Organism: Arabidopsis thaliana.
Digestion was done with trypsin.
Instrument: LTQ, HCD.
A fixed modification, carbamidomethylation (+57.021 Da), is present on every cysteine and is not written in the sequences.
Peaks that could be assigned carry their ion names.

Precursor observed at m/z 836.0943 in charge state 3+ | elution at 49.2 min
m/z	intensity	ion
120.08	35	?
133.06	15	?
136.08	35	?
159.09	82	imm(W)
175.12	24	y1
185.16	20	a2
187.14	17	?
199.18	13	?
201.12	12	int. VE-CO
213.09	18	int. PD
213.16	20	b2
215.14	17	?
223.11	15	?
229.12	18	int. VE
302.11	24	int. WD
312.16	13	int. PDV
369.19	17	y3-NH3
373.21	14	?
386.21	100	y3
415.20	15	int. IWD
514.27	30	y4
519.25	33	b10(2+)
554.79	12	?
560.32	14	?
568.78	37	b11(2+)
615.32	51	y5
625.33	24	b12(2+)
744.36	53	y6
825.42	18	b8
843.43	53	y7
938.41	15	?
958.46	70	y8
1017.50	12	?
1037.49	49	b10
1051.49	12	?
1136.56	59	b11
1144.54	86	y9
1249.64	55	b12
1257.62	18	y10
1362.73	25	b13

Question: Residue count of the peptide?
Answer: 22 residues in total.

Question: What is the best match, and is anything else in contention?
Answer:
1. IVATHTDSPDVLIWDVETQPNR (confidence 99%)